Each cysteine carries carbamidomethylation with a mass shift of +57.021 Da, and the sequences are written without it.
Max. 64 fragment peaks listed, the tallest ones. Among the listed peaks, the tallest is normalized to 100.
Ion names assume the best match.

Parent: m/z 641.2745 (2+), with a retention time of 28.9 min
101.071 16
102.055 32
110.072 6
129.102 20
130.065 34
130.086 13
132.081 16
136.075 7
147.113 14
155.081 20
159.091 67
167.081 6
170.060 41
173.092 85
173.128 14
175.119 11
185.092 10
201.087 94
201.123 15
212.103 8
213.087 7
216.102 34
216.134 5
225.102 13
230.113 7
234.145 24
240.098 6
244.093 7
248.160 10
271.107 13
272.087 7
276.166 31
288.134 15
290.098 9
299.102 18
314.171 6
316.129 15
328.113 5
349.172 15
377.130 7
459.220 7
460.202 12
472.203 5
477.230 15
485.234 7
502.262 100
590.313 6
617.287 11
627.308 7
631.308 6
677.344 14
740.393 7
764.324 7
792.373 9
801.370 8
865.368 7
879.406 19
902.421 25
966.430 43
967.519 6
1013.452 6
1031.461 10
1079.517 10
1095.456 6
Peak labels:
y1 175.12
y2 276.17
y4 502.26
y5 617.29
y6 764.32
y7 865.37
y9 1095.46
b2 316.13
y4-NH3 485.23
y7-CH4SO 801.37
y8-CH4SO 902.42
y9-CH4SO 1031.46
a2 288.13
immonium E 102.06
immonium W 159.09
Best hit: WETTM[+15.9949]DPETR
How sure: secure
Runners-up: n/a
PTMs: oxidation on M5 | Formula: C53H80N14O21S | Monoisotopic mass: 1280.5343 Da | Error: +0.1 ppm | Bonds covered: 8 of 9 | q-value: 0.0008 | Protein's organism: Synechococcus elongatus | Precursor neutral mass: 1280.534 Da | Cleavage: one end was not made by the enzyme

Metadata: The sample was sourced from Synechococcus elongatus PCC 7942 = FACHB-805. Experimental condition: strain: PCC 7942; material: isolated thylakoid membranes; genotype: wild type; medium: BG11; treatment: growth light (40 µmol photons m-2 s-1); time: 14 days. The digesting enzyme was trypsin. Analysis was carried out on Q Exactive.